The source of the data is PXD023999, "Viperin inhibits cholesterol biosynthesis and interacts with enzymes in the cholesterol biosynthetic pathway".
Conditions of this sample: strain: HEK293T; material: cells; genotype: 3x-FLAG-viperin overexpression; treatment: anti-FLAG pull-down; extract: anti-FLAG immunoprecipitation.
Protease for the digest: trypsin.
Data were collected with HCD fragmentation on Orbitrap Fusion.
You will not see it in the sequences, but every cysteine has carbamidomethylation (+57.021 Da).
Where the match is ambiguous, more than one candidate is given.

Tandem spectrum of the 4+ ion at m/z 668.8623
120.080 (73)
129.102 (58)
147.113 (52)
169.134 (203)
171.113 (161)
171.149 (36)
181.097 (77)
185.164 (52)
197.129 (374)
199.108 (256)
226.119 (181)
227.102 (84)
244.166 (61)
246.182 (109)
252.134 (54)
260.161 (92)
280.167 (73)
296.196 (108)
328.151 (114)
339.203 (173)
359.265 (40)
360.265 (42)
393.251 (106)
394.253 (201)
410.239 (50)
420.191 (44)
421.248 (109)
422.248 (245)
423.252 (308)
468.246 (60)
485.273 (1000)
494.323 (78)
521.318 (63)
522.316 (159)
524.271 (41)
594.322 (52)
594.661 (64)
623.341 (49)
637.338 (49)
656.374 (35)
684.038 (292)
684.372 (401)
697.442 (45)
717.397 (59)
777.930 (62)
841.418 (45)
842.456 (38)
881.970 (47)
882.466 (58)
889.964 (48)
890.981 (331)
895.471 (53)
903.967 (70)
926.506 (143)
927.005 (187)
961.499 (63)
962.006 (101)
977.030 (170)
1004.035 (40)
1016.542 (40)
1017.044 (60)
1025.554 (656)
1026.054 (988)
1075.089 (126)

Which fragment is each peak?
{"y(1) +K": 147.11, "y(2) +P": 244.17, "y(6)": 697.44, "y(14) 2+": 777.93, "y(15) 2+ +E": 842.46, "y(16) 2+ +P": 890.98, "y(16) 3+": 594.32, "y(17) 2+ +A": 926.51, "y(18) 2+ +T": 977.03, "y(19) 2+ +P": 1025.55, "y(19) 3+": 684.04, "y(20) 2+ +V": 1075.09, "b(2) +TP": 199.11, "b(3) +E": 328.15, "b(5) +PV": 524.27, "b(6) +V": 623.34, "y(1)-H2O": 129.10, "y(16)-H2O 2+": 881.97, "y(16)-NH3 2+": 882.47, "y(19)-H2O 2+": 1016.54, "y(19)-NH3 2+": 1017.04, "b(2)-H2O": 181.10, "a(2)": 171.11, "internal PVV": 296.20, "internal PVVP": 393.25, "y(16) 3+ 13C": 594.66, "y(19) 3+ 13C": 684.37, "y(17) 2+ 13C": 927.01, "y(19) 2+ 13C": 1026.05}

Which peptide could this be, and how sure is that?
TPEPVVPTAPELRPSTSTDRPVTPK [99%]

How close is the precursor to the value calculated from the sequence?
That is an error of +0.7 ppm, since the calculated m/z is 668.8618.

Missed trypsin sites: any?
Missed cleavages: none.

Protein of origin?
Mediator of DNA damage checkpoint protein 1 (MDC1, Q14676), residues 1280 to 1304.